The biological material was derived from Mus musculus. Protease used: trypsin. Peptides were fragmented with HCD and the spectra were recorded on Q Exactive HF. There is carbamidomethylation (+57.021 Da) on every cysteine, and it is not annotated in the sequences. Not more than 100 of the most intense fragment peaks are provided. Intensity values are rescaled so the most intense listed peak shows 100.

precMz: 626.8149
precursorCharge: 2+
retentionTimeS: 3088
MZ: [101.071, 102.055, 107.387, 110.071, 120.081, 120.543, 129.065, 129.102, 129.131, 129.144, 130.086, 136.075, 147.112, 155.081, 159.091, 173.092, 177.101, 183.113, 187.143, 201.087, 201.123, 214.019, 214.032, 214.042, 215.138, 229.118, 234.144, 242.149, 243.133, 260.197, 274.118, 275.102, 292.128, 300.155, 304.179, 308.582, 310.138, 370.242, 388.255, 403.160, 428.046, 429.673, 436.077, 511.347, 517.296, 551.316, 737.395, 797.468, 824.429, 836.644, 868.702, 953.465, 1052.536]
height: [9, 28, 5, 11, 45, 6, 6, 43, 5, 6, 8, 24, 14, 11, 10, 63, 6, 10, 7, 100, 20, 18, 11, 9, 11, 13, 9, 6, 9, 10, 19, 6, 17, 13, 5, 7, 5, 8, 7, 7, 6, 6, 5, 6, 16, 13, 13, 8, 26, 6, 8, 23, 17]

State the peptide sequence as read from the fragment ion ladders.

Converting the precursor at m/z 626.8149 (2+) to neutral mass gives 1251.615 Da.

y series read C-terminus first; origin at water plus a proton (19.018):
y1 147.112: +128.094 = K
y2 260.197: +113.085 = L/I
y3 388.255: +128.058 = Q
y4 551.316: +163.061 = Y
y5 737.395: +186.079 = W
y6 824.429: +87.034 = S
y7 953.465: +129.036 = E
y8 1052.536: +99.071 = V
Final y -> MH+: 200.09 = a mass that would fit A + E

The b-ion series, read from the N-terminus, with a start of 1.007 (one proton):
b2 201.087: +200.080 = a mass that would fit A + E
b3 300.155: +99.068 = V

From these steps alone: [200.080 Da]VESWYQLK. L stands for leucine or isoleucine, which have the same mass.

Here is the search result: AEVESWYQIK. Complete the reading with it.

Gap 200.080 -> AE (200.080)
Its calculated mass is 1251.614 Da, and the precursor gives 1251.615.

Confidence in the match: secure
Fragment annotation:
y1: 147.112
y2: 260.197
y3: 388.255
y4: 551.316
y5: 737.395
y6: 824.429
y7: 953.465
y8: 1052.536
b2: 201.087
b3: 300.155
y1-H2O: 129.102
y1-NH3: 130.086
y3-H2O: 370.242
a2: 173.092
int EV-CO: 201.123
int EV: 229.118
int QI: 242.149
int SW: 274.118
int YQ: 292.128
int ESW: 403.160
Imm-Q: 101.071
Imm-E: 102.055
Imm-Y: 136.075
Imm-W: 159.091